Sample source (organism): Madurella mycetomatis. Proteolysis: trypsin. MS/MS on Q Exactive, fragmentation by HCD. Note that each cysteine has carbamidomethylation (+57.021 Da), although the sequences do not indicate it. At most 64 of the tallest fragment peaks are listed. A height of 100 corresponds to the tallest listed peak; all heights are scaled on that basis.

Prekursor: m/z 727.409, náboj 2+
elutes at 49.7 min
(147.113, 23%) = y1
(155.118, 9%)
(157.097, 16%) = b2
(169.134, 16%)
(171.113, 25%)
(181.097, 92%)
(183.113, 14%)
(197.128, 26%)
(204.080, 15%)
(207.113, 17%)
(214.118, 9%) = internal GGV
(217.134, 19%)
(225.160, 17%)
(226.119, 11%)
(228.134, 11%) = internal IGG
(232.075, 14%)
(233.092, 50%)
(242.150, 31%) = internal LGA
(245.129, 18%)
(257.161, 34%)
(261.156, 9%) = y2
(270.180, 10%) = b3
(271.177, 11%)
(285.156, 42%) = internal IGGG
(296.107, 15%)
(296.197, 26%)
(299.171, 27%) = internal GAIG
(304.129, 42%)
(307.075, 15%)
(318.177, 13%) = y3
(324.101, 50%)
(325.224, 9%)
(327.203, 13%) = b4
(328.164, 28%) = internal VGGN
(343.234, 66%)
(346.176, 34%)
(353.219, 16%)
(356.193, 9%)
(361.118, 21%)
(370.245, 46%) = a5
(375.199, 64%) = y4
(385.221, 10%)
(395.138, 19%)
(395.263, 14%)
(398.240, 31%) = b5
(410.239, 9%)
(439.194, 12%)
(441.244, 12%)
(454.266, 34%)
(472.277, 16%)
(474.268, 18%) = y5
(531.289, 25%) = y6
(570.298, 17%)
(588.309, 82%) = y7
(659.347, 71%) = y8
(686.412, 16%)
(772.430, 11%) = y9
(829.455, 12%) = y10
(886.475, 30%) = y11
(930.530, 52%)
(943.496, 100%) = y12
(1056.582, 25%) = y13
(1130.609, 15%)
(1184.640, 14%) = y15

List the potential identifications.
GVLGAIGGGIAGGVGGNK (99%)
Looks chimeric with: YCAEPFTIEPVK [z=2] - 324.101: b2; 343.234: y3; 395.138: b3; 472.277: y4; 686.412: y6; 930.530: y8; 1130.609: y10